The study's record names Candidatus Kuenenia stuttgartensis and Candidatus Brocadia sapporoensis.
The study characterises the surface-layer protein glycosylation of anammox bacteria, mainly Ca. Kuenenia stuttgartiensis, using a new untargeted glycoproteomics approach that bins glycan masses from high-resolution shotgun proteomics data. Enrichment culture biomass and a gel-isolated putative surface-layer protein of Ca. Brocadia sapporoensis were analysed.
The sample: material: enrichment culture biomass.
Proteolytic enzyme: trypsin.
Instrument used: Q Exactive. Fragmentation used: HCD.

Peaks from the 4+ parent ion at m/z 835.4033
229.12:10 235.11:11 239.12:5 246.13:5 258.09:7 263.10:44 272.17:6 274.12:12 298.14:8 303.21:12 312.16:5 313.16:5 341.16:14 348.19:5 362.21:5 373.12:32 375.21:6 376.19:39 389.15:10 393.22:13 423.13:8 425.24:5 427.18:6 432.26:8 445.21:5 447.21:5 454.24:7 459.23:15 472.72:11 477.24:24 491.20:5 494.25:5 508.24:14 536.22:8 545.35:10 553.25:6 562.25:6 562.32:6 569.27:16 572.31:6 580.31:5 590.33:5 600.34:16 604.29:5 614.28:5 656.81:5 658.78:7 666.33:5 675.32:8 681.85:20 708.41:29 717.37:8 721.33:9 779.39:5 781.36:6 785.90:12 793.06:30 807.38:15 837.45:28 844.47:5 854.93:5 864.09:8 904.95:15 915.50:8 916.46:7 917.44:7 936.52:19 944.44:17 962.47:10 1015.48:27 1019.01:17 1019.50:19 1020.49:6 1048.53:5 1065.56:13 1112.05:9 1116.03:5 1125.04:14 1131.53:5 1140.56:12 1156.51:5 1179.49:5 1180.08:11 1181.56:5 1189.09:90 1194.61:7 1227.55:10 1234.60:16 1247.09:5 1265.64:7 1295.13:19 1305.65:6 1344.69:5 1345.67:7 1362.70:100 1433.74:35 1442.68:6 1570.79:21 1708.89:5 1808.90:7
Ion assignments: 303.21: y(2), 432.26: y(3), 545.35: y(4), 708.41: y(5), 837.45: y(6), 936.52: y(7), 1065.56: y(8), 1194.61: y(9), 1265.64: y(10), 1362.70: y(11), 681.85: y(11)++, 1433.74: y(12), 717.37: y(12)++, 1570.79: y(13), 785.90: y(13)++, 1808.90: y(15), 904.95: y(15)++, 962.47: y(16)++, 1019.01: y(17)++, 1112.05: y(18)++, 1140.56: y(19)++, 1189.09: y(20)++, 793.06: y(20)+++, 1295.13: y(22)++, 362.21: b(3), 477.24: b(4), 590.33: b(5), 1048.53: y(8)-NH3, 1344.69: y(11)-H2O, 1345.67: y(11)-NH3, 1180.08: y(20)-H2O++, 459.23: b(4)-H2O, 572.31: b(5)-H2O, 944.44: b(16)-H2O++, 229.12: internal-DL, 235.11: internal-FD-CO, 239.12: internal-TH, 258.09: internal-C(+57.02)P, 263.10: internal-FD, 274.12: internal-LC(+57.02), 298.14: internal-PAE, 341.16: internal-PGW, 373.12: internal-C(+57.02)PD, 376.19: internal-IFD, 389.15: internal-DLC(+57.02), 427.18: internal-PAEE, 447.21: internal-THHA, 454.24: internal-PGWL, 491.20: internal-DTHH, 536.22: internal-FDLC(+57.02), 553.25: internal-PDPGW, 569.27: internal-PGWLD, 666.33: internal-PDPGWL
Candidate sequences:
#1 TIFDLC(+57.02)PDPGWLDTHHAPAEEVEYIERK | 99%
PTMs: carbamidomethylation on C6 | Chemical formula: C150H220N38O47S | Precursor mass error: +3.8 ppm